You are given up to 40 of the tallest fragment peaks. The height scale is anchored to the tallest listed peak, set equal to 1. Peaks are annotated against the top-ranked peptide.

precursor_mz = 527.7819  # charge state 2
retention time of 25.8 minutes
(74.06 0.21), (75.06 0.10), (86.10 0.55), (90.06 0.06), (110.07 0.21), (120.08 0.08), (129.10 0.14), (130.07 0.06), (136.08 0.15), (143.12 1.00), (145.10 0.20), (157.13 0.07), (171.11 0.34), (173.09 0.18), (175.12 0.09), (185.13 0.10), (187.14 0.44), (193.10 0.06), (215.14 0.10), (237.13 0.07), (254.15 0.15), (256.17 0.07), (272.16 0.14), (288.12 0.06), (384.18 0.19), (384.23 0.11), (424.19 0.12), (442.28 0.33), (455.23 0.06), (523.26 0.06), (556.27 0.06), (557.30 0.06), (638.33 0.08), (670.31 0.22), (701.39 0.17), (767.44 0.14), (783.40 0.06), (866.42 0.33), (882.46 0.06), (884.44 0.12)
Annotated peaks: 175.12 is y1+ +R, 442.28 is y4+ +PAV, 557.30 is y5+ +D, 767.44 is y7+ +PL, 882.46 is y8+ +D, 173.09 is b2+ +TA, 288.12 is b3+ +D, 74.06 is a1+, 145.10 is a2+, 86.10 is immonium L/I
Likeliest peptide: TADPLDPAVR
Chance of being right: 99%
Close rivals: -
Modified residues: none
Theoretical neutral mass: 1053.5455 Da
Precursor mass error: +3.6 ppm
Share of listed intensity explained: 28%
Bond coverage: 5 of 9
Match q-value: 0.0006
Source protein: Xylan alpha-1,2-glucuronidase (CCNA_02902, A0A0H3CDD7)
Protein positions: 266-275
Stretches of unproven order: T1-A2, P4-L5, P7-V9

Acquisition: In terms of species, the sample is from Caulobacter vibrioides. Recorded for this sample: strain: NA1000 derivative; material: cells; extract: anti-FLAG co-immunoprecipitation after formaldehyde crosslinking. Proteins were proteolysed with trypsin. Recorded with HCD fragmentation (instrument: Q Exactive Plus).